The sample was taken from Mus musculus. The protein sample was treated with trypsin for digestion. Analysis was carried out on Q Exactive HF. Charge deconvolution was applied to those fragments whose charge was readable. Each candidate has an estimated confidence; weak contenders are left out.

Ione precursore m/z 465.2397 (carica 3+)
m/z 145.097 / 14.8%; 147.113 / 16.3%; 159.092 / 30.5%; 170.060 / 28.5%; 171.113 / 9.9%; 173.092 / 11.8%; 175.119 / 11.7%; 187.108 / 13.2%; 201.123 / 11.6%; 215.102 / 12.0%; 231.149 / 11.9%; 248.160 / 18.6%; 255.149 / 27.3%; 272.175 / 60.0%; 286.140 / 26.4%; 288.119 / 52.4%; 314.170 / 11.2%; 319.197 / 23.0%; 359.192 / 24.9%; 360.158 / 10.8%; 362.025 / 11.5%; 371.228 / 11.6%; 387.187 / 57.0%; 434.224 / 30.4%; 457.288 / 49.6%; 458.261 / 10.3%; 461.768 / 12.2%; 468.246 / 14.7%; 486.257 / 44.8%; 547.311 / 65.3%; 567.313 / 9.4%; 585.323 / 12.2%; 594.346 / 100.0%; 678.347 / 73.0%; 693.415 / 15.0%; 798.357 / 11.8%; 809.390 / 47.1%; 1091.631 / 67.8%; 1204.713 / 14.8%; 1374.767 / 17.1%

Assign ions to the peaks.
* 678.347 = y6
* 547.311 = y5
* 387.187 = b4
* 288.119 = b3
* 809.390 = y7
* 486.257 = b5
* 434.224 = y4
* 286.140 = int. ADV
* 359.192 = a4
* 319.197 = y3
* 248.160 = y2
* 147.113 = y1
* 145.097 = a2
* 468.246 = b5-H2O
* 187.108 = int. DV-CO
* 585.323 = b6
* 215.102 = int. DV
* 173.092 = b2
* 314.170 = int. DVV
* 360.158 = int. MLD
* 458.261 = a5
* 567.313 = b6-H2O

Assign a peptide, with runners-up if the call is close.
TADVVVMMLDATK [secure, 99%]

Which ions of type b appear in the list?
b2, b3, b4, b5 and b6.

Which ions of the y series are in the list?
y1, y2, y3, y4, y5, y6 and y7.